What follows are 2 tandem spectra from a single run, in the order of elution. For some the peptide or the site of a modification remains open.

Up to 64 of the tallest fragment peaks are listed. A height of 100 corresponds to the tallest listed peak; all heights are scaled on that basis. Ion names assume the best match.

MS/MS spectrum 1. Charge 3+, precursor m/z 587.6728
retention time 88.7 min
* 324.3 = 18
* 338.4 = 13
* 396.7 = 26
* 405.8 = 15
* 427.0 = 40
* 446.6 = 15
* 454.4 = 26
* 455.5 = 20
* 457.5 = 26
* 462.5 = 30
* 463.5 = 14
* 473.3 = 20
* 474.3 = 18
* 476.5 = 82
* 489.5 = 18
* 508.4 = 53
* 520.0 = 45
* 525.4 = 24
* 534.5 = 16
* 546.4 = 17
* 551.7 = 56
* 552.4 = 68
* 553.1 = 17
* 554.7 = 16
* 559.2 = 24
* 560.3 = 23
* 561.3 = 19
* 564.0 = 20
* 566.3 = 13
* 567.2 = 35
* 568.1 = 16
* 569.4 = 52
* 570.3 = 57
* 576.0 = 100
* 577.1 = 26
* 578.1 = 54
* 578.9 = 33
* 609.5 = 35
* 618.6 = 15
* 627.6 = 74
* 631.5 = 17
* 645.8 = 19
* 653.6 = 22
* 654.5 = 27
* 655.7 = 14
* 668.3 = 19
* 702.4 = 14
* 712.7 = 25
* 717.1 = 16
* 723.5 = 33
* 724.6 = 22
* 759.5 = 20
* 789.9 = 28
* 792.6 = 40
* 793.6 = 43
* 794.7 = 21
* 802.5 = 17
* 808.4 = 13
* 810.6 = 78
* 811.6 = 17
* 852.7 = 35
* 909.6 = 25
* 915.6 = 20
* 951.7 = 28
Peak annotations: 338.4 [y2 +YR]; 508.4 [y4 +GL]; 609.5 [y5 +T]; 723.5 [y6 +N]; 810.6 [y7 +S]; 405.8 [y7(2+)]; 909.6 [y8 +V]; 654.5 [y12(2+)]; 653.6 [b6]; 852.7 [b8 +AQ]; 427.0 [b8(2+)]; 951.7 [b9 +V]; 476.5 [b9(2+)]; 627.6 [b12(2+) +SNT]; 712.7 [b14(2+) +GL]; 811.6 [y7 13C]
Likeliest peptide: KLVIAQAQVSNTGLYR (very high, 99%)
Chemical formula: C78H133N23O23; Monoisotopic mass: 1759.9945 Da; Precursor error: +1.2 ppm; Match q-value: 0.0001; Protein match: Hemicentin-1 (HMCN1, Q96RW7); Protein positions: 1789-1804; Protein's organism: Homo sapiens

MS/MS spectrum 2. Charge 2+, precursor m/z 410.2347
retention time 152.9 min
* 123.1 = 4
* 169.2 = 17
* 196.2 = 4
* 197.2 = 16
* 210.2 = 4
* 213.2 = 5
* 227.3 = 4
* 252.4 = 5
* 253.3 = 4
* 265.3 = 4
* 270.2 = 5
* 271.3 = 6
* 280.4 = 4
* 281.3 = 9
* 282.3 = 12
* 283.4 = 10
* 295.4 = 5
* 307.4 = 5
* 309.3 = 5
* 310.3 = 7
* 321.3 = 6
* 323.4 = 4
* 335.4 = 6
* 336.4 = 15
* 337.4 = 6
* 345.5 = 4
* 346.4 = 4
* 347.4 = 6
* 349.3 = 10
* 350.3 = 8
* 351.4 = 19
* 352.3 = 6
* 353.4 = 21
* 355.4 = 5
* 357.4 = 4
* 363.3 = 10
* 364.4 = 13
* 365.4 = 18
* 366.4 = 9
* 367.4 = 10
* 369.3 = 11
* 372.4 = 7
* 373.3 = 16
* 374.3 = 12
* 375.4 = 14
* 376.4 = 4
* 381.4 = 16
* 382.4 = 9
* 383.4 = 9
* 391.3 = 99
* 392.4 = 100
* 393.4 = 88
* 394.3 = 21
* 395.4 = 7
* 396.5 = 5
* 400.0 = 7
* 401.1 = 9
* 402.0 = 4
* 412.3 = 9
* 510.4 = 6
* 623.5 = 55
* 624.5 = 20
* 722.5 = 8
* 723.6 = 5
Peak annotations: nothing assigned
Likeliest peptide: no reliable match

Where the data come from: Organism(s): Homo sapiens. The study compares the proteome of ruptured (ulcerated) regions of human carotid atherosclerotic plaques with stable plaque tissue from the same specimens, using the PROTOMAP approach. Sample details: material: carotid atherosclerotic plaque tissue; clinical group: carotid atherosclerosis; method: SDS-PAGE in-gel tryptic digest, label-free LC-MS/MS; fraction: gel band 1. The digestion used trypsin. The spectra were recorded with CID fragmentation. Fragment m/z values are accurate only to about 0.5.